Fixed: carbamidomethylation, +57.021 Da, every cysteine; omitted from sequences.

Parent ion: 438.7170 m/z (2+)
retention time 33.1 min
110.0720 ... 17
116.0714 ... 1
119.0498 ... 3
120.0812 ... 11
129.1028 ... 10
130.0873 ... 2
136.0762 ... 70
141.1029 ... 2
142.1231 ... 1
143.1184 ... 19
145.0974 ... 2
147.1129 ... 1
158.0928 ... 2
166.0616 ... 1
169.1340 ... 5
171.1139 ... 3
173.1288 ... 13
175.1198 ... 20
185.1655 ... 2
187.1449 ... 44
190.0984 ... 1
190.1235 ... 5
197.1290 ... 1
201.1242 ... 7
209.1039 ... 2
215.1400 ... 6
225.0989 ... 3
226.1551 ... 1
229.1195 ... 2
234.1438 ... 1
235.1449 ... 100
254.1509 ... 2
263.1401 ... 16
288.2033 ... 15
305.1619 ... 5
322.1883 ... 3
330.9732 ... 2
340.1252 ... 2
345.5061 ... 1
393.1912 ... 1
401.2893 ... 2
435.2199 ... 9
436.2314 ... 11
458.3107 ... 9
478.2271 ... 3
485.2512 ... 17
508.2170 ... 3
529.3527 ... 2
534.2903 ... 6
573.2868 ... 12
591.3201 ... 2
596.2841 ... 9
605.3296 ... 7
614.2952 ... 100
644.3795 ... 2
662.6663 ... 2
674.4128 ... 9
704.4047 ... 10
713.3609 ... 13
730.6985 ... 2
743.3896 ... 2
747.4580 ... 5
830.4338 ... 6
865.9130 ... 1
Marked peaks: {"175.1198": "y1 +R", "322.1883": "y2 +F", "485.2512": "y3 +Y", "614.2952": "y4 +E", "713.3609": "y5 +V", "263.1401": "b2 +YV", "158.0928": "y1-NH3", "305.1619": "y2-NH3", "596.2841": "y4-H2O", "235.1449": "a2", "201.1242": "internal VE-CO", "229.1195": "internal VE", "120.0812": "imm F", "136.0762": "imm Y"}
Plausible peptides:
* YVEYFR | confident
Formula: C43H57N9O11; Calculated monoisotopic mass: 875.4178 Da; Matched intensity: 57%; Species: Homo sapiens; Neutral mass: 875.419 Da; Stretches of unproven order: none

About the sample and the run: Sample from Homo sapiens. Protein cleavage by trypsin. Fragmentation mode: HCD.